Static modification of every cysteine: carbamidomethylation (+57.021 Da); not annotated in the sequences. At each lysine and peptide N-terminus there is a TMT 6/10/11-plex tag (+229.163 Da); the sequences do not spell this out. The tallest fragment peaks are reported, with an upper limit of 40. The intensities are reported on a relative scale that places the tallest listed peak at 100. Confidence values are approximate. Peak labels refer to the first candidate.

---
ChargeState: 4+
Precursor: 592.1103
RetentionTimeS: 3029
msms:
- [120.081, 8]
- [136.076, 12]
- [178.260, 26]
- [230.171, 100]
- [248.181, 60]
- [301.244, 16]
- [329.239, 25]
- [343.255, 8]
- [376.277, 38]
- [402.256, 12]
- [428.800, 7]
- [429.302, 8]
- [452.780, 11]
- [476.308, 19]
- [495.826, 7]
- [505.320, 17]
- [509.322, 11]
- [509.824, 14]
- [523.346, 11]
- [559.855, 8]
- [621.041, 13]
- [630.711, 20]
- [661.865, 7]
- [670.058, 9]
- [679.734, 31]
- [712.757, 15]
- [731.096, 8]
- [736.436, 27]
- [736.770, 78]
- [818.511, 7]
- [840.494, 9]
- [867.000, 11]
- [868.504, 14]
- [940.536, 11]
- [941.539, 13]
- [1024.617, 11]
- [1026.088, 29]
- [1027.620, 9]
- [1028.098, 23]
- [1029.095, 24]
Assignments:
- 376.277: y1
- 505.320: y2
- 661.865: y7++
- 840.494: y8++
- 630.711: y10+++
- 679.734: y11+++
- 329.239: b1
- 476.308: b2
- 621.041: b10+++
- 301.244: a1
- 120.081: immonium F
- 230.171: intact tag
Candidates, best first:
- VFPLKSEEKDEK (very strong, 99%)
PTMs: only the fixed ones | Elemental formula: C97[13C]16H185N19[15N]4O30 | Error: +1.9 ppm | Bond coverage: 6 of 11 | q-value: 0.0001 | Neutral mass: 2364.412 Da | Residues the ladder does not order: P3-L4, S6-D10

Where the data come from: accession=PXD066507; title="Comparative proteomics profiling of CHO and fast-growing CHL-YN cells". Sample organism: Cricetulus griseus. Conditions of this sample: tmt channels: CHO-K1-IgG cells, CHL-YN-IgG cells, lung tissue (triplicates); fraction: 24. The digest was prepared with trypsin. Instrument: Orbitrap Fusion Lumos, HCD.